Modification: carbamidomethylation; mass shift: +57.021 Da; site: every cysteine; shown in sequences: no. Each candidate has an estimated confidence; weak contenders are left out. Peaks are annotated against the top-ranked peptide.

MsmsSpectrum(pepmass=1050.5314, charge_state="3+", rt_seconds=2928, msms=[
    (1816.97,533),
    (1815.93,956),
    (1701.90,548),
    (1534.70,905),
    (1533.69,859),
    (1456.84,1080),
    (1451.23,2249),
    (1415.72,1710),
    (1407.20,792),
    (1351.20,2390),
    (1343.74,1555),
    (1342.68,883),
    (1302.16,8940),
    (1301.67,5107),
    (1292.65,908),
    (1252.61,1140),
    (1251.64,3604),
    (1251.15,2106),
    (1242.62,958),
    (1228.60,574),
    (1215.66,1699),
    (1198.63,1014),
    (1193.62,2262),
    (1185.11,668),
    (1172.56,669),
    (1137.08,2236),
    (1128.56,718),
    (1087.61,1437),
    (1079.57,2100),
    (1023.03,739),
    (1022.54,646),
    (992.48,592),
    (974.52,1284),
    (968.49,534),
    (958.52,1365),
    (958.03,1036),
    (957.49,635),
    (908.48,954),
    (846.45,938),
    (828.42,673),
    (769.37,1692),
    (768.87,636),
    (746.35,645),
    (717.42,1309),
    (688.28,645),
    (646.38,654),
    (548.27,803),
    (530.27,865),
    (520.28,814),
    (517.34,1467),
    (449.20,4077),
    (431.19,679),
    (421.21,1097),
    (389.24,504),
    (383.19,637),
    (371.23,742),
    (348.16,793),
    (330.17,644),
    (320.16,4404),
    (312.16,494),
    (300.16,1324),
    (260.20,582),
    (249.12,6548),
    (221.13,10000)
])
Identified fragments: 260.20 -> y2 +LK; 389.24 -> y3 +E; 517.34 -> y4 +K; 646.38 -> y5 +E; 717.42 -> y6 +A; 846.45 -> y7 +E; 974.52 -> y8 +Q; 1087.61 -> y9 +L; 1215.66 -> y10 +Q; 1343.74 -> y11 +K; 1456.84 -> y12 +L; 908.48 -> y15++ +NNM; 958.03 -> y16++ +V; 1022.54 -> y17++ +E; 1079.57 -> y18++ +N; 1137.08 -> y19++ +D; 1193.62 -> y20++ +L; 1251.15 -> y21++ +D; 1301.67 -> y22++ +T; 1351.20 -> y23++ +V; 1415.72 -> y24++ +E; 1451.23 -> y25++ +A; 249.12 -> b2 +TF; 320.16 -> b3 +A; 449.20 -> b4 +E; 548.27 -> b5 +V; 1252.61 -> b22++; 371.23 -> y3-H2O; 957.49 -> y8-NH3; 1198.63 -> y10-NH3; 1128.56 -> y19-NH3++; 1185.11 -> y20-NH3++; 1242.62 -> y21-NH3++; 1292.65 -> y22-H2O++; 1342.68 -> y23-NH3++; 1407.20 -> y24-NH3++; 431.19 -> b4-H2O; 530.27 -> b5-H2O; 746.35 -> b7-H2O; 221.13 -> a2; 421.21 -> a4; 520.28 -> a5; 300.16 -> internal-AEV; 312.16 -> internal-EVT-H2O; 330.17 -> internal-EVT; 348.16 -> internal-FAE; 1251.64 -> y21++ iso1; 1302.16 -> y22++ iso1
Top hit: TFAEVTDLDNEVNNMLKQLQEAEKELK
Estimated confidence: 99%
PTMs: none | Bond coverage: 22 of 26 | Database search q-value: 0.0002 | Observed mass: 3148.572 Da | Order not fixed by the main ion series: T1-F2, N13-M15, L26-K27

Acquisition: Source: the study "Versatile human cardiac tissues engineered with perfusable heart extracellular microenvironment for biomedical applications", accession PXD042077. organism=Sus scrofa domesticus. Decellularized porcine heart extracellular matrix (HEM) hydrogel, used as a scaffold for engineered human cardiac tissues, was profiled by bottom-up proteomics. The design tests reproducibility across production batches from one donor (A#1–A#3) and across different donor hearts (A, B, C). Porcine hearts decellularized and processed to ECM hydrogel; bottom-up proteomics digestion; LC-MS/MS on Q Exactive HF. Conditions of this sample: material: decellularized heart extracellular matrix hydrogel. The proteins underwent trypsin digestion. Acquired on Q Exactive HF with HCD.